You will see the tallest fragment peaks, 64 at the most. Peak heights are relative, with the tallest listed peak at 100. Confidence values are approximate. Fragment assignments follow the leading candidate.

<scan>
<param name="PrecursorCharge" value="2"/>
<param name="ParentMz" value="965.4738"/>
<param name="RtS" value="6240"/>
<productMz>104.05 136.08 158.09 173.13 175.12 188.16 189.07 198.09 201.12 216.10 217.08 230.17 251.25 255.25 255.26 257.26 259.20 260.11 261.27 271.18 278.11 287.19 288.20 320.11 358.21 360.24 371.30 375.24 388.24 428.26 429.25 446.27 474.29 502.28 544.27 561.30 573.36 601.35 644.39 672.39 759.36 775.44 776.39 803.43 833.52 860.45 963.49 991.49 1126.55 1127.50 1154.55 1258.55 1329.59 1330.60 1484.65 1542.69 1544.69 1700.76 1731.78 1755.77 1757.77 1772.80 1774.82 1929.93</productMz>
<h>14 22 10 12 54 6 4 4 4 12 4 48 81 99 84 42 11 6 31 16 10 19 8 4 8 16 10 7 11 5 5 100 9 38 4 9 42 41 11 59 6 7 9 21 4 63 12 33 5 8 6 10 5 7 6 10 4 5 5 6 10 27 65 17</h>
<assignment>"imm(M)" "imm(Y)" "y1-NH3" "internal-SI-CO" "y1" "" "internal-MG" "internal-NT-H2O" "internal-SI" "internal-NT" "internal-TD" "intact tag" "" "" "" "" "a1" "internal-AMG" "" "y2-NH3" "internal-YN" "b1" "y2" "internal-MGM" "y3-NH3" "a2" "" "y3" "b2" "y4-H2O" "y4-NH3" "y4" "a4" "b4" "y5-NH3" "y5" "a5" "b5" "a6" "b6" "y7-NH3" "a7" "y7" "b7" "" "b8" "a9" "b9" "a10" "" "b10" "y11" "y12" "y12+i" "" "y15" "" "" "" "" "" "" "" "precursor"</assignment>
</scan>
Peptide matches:
#1 [TMT6plex]-GTGGVAMGMYNTDASIR	firm, 99%
Formula: C77[13C]4H133N22[15N]O27S2
Mass error: +2.2 ppm
Bond coverage: 14 of 16
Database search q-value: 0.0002
Taxon: Cyprinodon variegatus
Observed mass: 1928.933 Da

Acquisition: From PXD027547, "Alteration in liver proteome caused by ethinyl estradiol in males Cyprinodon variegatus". Source organism: Cyprinodon variegatus. Sample details: run type: fraction series; material: liver; sex: male; TMT mix: 5 ethinyl estradiol 100 ng/L pools and 5 solvent control (DMSO) pools; time: 7 days exposure. Digestion: trypsin. The instrument used was LTQ Orbitrap Elite.